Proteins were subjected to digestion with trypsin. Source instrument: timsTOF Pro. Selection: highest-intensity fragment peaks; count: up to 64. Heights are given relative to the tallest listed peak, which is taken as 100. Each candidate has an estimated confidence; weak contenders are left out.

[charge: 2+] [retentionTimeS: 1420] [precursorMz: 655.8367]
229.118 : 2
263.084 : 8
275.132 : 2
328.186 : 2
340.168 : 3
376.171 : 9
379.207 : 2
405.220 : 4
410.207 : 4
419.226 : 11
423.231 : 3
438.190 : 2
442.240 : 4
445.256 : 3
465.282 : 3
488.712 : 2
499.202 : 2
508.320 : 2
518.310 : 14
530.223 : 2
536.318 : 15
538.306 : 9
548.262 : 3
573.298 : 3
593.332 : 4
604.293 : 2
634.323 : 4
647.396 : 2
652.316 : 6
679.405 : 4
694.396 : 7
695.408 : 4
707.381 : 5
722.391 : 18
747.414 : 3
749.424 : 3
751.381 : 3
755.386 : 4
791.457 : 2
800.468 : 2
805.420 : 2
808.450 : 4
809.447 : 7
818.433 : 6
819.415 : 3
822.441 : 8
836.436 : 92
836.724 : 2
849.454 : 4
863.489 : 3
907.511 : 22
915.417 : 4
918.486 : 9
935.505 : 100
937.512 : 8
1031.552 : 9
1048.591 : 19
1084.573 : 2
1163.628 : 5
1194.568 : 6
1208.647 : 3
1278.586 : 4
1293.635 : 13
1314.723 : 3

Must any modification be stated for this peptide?
No, nothing to report.

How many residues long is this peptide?
11 residues in total.

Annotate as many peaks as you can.
b8 935.505, b7 836.436, a8 907.511, b9 1048.591, b6 722.391, b5 536.318, b5-H2O 518.310, b8-NH3 918.486, y3 376.171, b9-NH3 1031.552, y2 263.084, a6 694.396, b7-H2O 818.433, b10 1163.628, b7-NH3++ 410.207, b4-H2O 405.220, internal IHTL 465.282, b4 423.231, b7-NH3 819.415, b10-H2O++ 573.298, a5 508.320, internal LD 229.118, internal VLD 328.186

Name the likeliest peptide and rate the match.
AIHTLWNVLDE
How sure: confident, 99%